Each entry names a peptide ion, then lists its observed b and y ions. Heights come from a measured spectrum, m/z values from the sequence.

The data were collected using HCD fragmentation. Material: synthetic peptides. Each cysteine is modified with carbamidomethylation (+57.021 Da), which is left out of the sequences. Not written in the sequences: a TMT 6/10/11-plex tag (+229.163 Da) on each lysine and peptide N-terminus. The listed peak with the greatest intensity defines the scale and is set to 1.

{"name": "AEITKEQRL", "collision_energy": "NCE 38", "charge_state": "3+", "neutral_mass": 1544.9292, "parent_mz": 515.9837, "peaks": [[132.10, 0.05, "y1"], [288.20, 0.03, "y2"], [301.21, 0.09, "b1"], [416.26, 0.52, "y3"], [430.25, 0.30, "b2"], [451.78, 0.03, "y5^2"], [501.32, 0.52, "b5^2"], [502.31, 0.14, "y6^2"], [543.33, 0.16, "b3"], [545.30, 0.03, "y4"], [558.85, 0.13, "y7^2"], [565.84, 1.00, "b6^2"], [623.37, 0.10, "y8^2"], [629.87, 0.28, "b7^2"], [644.38, 0.04, "b4"], [1003.61, 0.02, "y6"]]}

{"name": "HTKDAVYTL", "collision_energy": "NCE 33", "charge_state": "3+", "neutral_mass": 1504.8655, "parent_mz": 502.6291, "peaks": [[132.10, 0.12, "y1"], [233.15, 0.21, "y2"], [367.23, 0.02, "b1"], [396.21, 0.01, "y3"], [413.27, 0.02, "b3^2"], [470.78, 0.26, "b4^2"], [506.30, 0.57, "b5^2"], [555.84, 1.00, "b6^2"], [637.37, 0.42, "b7^2"], [687.89, 0.07, "b8^2"]]}

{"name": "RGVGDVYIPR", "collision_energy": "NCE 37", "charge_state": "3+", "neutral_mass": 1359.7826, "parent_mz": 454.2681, "peaks": [[175.12, 0.18, "y1"], [193.64, 0.04, "b1^2"], [222.15, 0.04, "b2^2"], [272.17, 0.27, "y2"], [300.19, 0.02, "b4^2"], [357.71, 1.00, "b5^2"], [385.26, 0.14, "y3"], [386.27, 0.03, "b1"], [407.24, 0.20, "b6^2"], [488.77, 0.24, "b7^2"], [545.32, 0.03, "b8^2"], [548.32, 0.42, "y4"], [599.38, 0.02, "b4"], [647.39, 0.31, "y5"], [714.41, 0.23, "b5"], [762.41, 0.04, "y6"], [813.48, 0.13, "b6"], [819.44, 0.09, "y7"], [918.50, 0.02, "y8"], [975.53, 0.06, "y9"], [976.54, 0.13, "b7"]]}

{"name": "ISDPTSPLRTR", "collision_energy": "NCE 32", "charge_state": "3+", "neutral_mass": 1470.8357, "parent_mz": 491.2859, "peaks": [[175.12, 0.02, "y1"], [321.71, 0.02, "y5^2"], [343.25, 0.02, "b1"], [365.22, 0.02, "y6^2"], [430.29, 0.02, "b2"], [464.27, 1.00, "y8^2"], [545.31, 0.57, "b3"], [565.30, 0.01, "y10^2"], [642.40, 0.03, "y5"], [729.44, 0.02, "y6"], [743.41, 0.01, "b5"], [830.48, 0.01, "y7"]]}

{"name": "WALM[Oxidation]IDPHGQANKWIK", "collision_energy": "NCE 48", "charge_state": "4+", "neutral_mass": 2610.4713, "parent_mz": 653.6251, "peaks": [[376.28, 0.67, "y1"], [416.25, 0.61, "b1"], [487.29, 1.00, "b2"], [489.36, 0.31, "y2"], [513.98, 0.07, "y9^3"], [516.85, 0.06, "y4^2"], [546.33, 0.01, "y10^3"], [573.87, 0.09, "y5^2"], [600.37, 0.82, "b3"], [609.39, 0.11, "y6^2"], [673.42, 0.07, "y7^2"], [675.44, 0.21, "y3"], [701.93, 0.36, "y8^2"], [747.41, 0.12, "b4"], [770.46, 0.04, "y9^2"], [818.99, 0.02, "y10^2"], [975.52, 0.04, "b6"]]}

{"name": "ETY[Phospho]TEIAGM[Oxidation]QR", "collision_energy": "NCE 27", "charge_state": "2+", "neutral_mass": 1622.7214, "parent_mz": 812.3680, "peaks": [[175.12, 0.51, "y1"], [303.18, 0.27, "y2"], [359.21, 1.00, "b1"], [450.21, 0.05, "y3"], [460.26, 0.22, "b2"], [507.23, 0.47, "y4"], [578.27, 0.57, "y5"], [691.36, 0.38, "y6"], [703.29, 0.12, "b3"], [820.40, 0.09, "y7"], [921.45, 0.06, "y8"], [933.38, 0.42, "b5"], [1046.46, 0.45, "b6"], [1117.50, 0.37, "b7"], [1164.48, 0.07, "y9"], [1174.52, 0.11, "b8"], [1265.52, 0.28, "y10"], [1449.62, 0.16, "b10"]]}

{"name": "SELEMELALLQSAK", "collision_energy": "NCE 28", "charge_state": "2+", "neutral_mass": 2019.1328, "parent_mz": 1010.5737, "peaks": [[317.20, 0.32, "b1"], [376.28, 0.85, "y1"], [446.24, 0.36, "b2"], [447.31, 0.61, "y2"], [534.34, 0.65, "y3"], [559.33, 0.43, "b3"], [662.40, 0.85, "y4"], [688.37, 0.47, "b4"], [775.49, 0.80, "y5"], [819.41, 0.39, "b5"], [888.57, 0.40, "y6"], [948.45, 0.63, "b6"], [959.61, 0.56, "y7"], [1061.54, 0.76, "b7"], [1132.58, 1.00, "b8"], [1201.74, 0.35, "y9"], [1245.66, 0.52, "b9"], [1358.74, 0.54, "b10"], [1486.80, 0.36, "b11"]]}

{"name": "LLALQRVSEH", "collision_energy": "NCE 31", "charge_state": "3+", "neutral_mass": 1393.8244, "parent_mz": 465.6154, "peaks": [[156.08, 0.76, "y1"], [343.25, 0.06, "b1"], [372.15, 0.01, "y3"], [456.34, 0.03, "b2"], [462.81, 0.04, "b6^2"], [471.22, 0.01, "y4"], [512.35, 0.01, "b7^2"], [526.80, 0.03, "y9^2"], [527.38, 0.06, "b3"], [555.86, 0.04, "b8^2"], [620.38, 1.00, "b9^2"], [640.46, 0.01, "b4"]]}

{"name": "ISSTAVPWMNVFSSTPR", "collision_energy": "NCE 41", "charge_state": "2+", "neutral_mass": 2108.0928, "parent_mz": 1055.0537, "peaks": [[175.12, 0.15, "y1"], [272.17, 0.28, "y2"], [343.25, 0.52, "b1"], [373.22, 0.07, "y3"], [430.29, 0.30, "b2"], [460.25, 0.06, "y4"], [517.32, 0.31, "b3"], [547.28, 0.08, "y5"], [618.37, 0.72, "b4"], [689.40, 1.00, "b5"], [694.35, 0.09, "y6"], [788.47, 0.57, "b6"], [793.42, 0.05, "y7"], [907.46, 0.05, "y8"], [1038.50, 0.05, "y9"], [1071.60, 0.03, "b8"], [1321.64, 0.24, "y11"], [1420.70, 0.02, "y12"], [1491.74, 0.03, "y13"]]}